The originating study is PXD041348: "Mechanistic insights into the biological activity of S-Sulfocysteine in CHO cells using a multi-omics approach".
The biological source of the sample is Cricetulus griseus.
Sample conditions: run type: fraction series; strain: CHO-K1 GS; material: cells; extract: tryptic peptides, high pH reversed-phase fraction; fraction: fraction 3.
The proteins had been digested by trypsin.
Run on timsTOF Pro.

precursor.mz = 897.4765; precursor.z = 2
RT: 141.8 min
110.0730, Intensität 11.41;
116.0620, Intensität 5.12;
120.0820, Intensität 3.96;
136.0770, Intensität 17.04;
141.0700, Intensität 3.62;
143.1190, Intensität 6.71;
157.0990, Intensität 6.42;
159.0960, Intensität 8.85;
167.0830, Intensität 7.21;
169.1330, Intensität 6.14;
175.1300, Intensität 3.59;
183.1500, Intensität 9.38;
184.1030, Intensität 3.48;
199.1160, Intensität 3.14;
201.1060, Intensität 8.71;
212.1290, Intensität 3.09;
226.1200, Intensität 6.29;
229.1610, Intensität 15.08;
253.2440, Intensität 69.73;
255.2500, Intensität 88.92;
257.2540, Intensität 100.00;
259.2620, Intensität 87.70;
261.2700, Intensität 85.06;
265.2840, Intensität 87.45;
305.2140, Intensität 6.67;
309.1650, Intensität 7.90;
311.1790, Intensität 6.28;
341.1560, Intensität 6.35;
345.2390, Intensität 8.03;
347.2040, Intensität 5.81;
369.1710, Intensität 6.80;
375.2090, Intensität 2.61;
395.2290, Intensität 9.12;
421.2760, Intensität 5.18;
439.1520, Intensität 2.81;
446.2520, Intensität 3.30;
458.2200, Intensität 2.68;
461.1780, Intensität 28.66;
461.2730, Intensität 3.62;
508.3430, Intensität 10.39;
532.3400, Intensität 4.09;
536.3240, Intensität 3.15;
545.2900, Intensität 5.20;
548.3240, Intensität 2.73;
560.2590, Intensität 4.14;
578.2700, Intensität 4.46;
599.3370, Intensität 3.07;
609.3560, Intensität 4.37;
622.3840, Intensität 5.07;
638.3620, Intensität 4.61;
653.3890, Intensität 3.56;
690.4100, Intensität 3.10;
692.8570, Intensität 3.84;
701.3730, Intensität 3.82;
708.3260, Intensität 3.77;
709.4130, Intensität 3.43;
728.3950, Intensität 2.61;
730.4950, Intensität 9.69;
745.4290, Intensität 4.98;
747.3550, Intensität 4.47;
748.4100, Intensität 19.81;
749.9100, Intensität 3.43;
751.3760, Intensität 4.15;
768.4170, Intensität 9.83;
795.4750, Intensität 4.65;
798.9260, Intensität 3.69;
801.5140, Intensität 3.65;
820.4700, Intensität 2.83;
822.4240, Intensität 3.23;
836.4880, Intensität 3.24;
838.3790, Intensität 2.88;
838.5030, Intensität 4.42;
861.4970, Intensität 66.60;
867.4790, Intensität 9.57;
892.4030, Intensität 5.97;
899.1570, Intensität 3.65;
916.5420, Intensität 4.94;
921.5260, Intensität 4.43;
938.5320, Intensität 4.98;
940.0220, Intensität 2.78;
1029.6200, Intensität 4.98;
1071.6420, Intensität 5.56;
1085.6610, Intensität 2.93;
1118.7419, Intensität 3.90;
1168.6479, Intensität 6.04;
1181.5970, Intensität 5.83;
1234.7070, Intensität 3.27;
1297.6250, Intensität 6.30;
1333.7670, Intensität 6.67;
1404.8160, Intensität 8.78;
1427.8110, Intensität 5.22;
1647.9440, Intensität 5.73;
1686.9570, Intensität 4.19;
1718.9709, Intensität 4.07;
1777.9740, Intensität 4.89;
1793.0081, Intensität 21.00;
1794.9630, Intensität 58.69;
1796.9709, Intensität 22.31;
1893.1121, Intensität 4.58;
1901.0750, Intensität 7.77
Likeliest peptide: unassigned